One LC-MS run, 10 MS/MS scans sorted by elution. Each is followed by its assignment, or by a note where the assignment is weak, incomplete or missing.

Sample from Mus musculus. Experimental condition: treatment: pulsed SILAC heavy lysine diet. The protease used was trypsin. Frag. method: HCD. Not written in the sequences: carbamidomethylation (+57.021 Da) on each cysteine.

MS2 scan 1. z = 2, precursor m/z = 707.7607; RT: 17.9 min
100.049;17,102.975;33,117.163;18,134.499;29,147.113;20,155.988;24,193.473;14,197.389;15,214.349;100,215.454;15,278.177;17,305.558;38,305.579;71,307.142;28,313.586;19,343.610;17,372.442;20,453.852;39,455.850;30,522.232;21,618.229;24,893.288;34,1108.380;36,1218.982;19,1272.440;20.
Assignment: GRECDCDSQCK
ID confidence: 90%
Calculated mass: 1413.5071 Da
Fragment annotation: y1 147.113, y2 307.142, y4 522.232, b5 618.229, b7 893.288, b9 1108.380

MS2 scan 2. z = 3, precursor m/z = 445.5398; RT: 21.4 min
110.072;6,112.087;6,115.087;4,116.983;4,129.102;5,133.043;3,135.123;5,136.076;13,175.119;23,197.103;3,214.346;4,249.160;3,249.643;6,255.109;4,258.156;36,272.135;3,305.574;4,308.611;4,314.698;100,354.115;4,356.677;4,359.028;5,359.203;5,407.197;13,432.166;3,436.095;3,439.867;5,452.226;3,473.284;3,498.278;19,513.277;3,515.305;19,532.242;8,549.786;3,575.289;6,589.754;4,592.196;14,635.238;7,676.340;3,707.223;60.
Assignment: DRCCDIPSRR
ID confidence: 99%
Calculated mass: 1333.5979 Da
Fragment annotation: imm R-NH3 112.087, imm C(cam) 133.043, y1 175.119, y4-NH3 2+ 249.643, b2-NH3 255.109, y4 2+ 258.156, b2 272.135, y5 2+ 314.698, b5 2+ 354.115, y9 3+ 407.197, b3 432.166, int. CCD 436.095, precursor-NH3 3+ 439.867, y7 2+ 452.226, y4-NH3 498.278, y4 515.305, y8 2+ 532.242, b4 592.196, b5 707.223

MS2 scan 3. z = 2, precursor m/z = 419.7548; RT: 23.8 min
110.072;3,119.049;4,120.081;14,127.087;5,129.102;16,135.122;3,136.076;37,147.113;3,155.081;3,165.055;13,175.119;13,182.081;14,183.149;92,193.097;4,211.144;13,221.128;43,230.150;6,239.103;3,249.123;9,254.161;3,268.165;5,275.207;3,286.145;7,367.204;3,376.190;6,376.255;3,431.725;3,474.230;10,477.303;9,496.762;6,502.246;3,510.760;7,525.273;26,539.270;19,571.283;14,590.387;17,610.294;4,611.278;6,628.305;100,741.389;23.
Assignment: TFLTTKK
ID confidence: 99%
Calculated mass: 837.4960 Da
Fragment annotation: imm F 120.081, y1-H2O 129.102, y1 147.113, a2 221.128, y4-H2O 2+ 230.150, b2 249.123, y2 275.207, y3 376.255, y4 477.303, y5 590.387

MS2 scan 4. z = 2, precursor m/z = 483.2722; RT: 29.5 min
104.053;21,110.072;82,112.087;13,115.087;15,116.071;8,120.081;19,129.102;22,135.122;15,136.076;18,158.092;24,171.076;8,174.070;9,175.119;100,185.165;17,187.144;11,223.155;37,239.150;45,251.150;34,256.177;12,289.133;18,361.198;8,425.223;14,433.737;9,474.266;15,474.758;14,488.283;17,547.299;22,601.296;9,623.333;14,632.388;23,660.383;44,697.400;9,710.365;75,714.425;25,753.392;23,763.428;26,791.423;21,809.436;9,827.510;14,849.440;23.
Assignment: VRSGFLMR
ID confidence: 99%
Calculated mass: 964.5277 Da
Fragment annotation: imm M 104.053, imm R-NH3 112.087, imm F 120.081, y1-NH3 158.092, y1 175.119, b2-NH3 239.150, b2 256.177, y2-NH3 289.133, y7-NH3 2+ 425.223, y7 2+ 433.737, precursor-H2O 2+ 474.266, precursor-NH3 2+ 474.758, b5 547.299, y5 623.333, a6 632.388, b6 660.383, y6 710.365, a7 763.428, b7 791.423, y7-NH3 849.440

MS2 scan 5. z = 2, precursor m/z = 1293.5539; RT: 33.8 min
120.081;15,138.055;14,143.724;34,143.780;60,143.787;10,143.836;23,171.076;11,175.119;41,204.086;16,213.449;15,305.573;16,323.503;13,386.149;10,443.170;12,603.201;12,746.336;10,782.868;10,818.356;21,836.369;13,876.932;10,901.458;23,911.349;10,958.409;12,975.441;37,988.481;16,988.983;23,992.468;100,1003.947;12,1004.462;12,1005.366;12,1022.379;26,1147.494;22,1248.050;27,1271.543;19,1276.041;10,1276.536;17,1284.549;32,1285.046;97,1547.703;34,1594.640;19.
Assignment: GSFQCGPCQPGFVGDQTSGCQRR
ID confidence: 60%
Fragment annotation: imm F 120.081, y1 175.119, int. PCQ 386.149, int. QCGP 443.170, y6-NH3 746.336, y14 2+ 782.868, y17 2+ 975.441, y8 992.468, y18 2+ 1003.947, b9 1022.379, y10-NH3 1147.494, precursor-H2O 2+ 1284.549, precursor-NH3 2+ 1285.046, y14-NH3 1547.703, b15 1594.640

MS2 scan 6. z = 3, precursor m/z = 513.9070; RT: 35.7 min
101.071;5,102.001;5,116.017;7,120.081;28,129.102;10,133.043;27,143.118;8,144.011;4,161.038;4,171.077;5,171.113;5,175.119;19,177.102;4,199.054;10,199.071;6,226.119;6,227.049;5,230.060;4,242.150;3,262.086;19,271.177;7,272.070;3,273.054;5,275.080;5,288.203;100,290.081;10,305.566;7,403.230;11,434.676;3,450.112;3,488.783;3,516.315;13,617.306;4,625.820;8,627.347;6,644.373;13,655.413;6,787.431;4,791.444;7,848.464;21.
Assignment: CECNKGFQLDIR
ID confidence: 99%
Calculated mass: 1538.6970 Da
Fragment annotation: imm Q 101.071, imm F 120.081, a1 133.043, y1 175.119, int. QL 242.150, a2 262.086, y2-NH3 271.177, b2-H2O 272.070, int. CN 275.080, y2 288.203, b2 290.081, y3 403.230, b3 450.112, y8 2+ 488.783, y4 516.315, y10-NH3 2+ 617.306, y10 2+ 625.820, y5-NH3 627.347, y5 644.373, y6 791.444, y7 848.464

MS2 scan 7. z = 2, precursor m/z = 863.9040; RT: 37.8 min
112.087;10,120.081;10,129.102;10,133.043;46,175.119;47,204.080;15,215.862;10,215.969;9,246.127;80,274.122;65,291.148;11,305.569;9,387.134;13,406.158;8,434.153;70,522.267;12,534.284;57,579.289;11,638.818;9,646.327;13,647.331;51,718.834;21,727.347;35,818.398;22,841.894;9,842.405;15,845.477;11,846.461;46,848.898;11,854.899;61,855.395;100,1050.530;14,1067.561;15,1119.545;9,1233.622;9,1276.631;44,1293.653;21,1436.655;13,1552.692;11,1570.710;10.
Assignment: CLCPEGFSLSSTGRR
ID confidence: 90%
Calculated mass: 1725.7927 Da
Fragment annotation: imm R-NH3 112.087, imm F 120.081, a1 133.043, y1 175.119, a2 246.127, b2 274.122, int. CPE 387.134, a3 406.158, b3 434.153, y10 2+ 534.284, y12-NH3 2+ 638.818, y6-NH3 646.327, y12 2+ 647.331, y13-NH3 2+ 718.834, y13 2+ 727.347, precursor-H2O 2+ 854.899, precursor-NH3 2+ 855.395, y10-NH3 1050.530, y10 1067.561, y12-NH3 1276.631, y12 1293.653, y13-NH3 1436.655, b14 1552.692

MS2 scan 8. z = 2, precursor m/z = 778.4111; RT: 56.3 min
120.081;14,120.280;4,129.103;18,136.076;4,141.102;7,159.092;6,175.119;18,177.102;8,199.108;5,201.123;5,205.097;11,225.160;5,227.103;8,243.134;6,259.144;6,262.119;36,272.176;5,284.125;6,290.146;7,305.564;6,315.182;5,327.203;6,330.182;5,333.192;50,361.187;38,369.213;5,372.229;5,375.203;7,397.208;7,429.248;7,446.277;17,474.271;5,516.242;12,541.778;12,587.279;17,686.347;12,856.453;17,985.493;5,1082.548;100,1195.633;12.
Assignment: GFGVIPEGLVAPEDR
ID confidence: 99%
Calculated mass: 1554.8042 Da
Fragment annotation: imm F 120.081, y1 175.119, a2 177.102, int. PE-CO 199.108, b2 205.097, int. PE 227.103, b3 262.119, int. PEG 284.125, y2 290.146, a4 333.192, b4 361.187, int. IPEG 397.208, a5 446.277, b5 474.271, y4 516.242, y10 2+ 541.778, y5 587.279, y6 686.347, y8 856.453, y9 985.493, y10 1082.548, y11 1195.633

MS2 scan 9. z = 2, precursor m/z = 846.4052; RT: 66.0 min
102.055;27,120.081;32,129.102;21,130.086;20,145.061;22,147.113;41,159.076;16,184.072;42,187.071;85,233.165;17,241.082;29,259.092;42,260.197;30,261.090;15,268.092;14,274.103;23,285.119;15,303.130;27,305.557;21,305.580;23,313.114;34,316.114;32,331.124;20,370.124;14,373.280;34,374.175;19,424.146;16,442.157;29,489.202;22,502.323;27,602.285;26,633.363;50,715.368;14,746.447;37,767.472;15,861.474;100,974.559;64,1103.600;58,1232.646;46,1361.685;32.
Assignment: GSGEEEEIDIMELLK
ID confidence: 99%
Calculated mass: 1690.7971 Da
Fragment annotation: imm E 102.055, y1-H2O 129.102, y1-NH3 130.086, b2 145.061, y1 147.113, int. GE-CO 159.076, b3-H2O 184.072, int. GE 187.071, int. EE-H2O 241.082, int. EE 259.092, y2 260.197, int. ME 261.090, int. SGE 274.103, a4 303.130, b4-H2O 313.114, int. GEE 316.114, b4 331.124, y3 373.280, int. IME 374.175, b5-H2O 442.157, int. DIME 489.202, y4 502.323, y5 633.363, y6 746.447, y7 861.474, y8 974.559, y9 1103.600, y10 1232.646, y11 1361.685

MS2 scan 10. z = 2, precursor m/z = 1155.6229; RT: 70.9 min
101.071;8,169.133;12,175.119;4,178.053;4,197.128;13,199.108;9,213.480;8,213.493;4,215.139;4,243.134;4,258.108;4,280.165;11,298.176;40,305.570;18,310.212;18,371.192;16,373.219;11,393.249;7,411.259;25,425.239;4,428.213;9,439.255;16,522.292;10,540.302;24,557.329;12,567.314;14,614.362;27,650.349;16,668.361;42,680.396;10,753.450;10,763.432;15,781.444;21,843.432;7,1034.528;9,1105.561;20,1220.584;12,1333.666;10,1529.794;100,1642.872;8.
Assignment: TPVLEQLPVLDASFADLGAPTR
ID confidence: 99%
Calculated mass: 2309.2267 Da
Fragment annotation: imm Q 101.071, int. PV-CO 169.133, y1 175.119, int. PV 197.128, b2 199.108, int. LE-CO 215.139, int. LE 243.134, int. EQ 258.108, b3-H2O 280.165, b3 298.176, int. PVL 310.212, int. LEQ 371.192, y3 373.219, b4-H2O 393.249, b4 411.259, int. PVLD 425.239, int. PVLE 439.255, b5-H2O 522.292, b5 540.302, int. PVLEQ 567.314, y6 614.362, b6-H2O 650.349, b6 668.361, int. PVLEQL 680.396, a7 753.450, b7-H2O 763.432, b7 781.444, y10 1034.528, y11 1105.561, y12 1220.584, y13 1333.666, y15 1529.794, y16 1642.872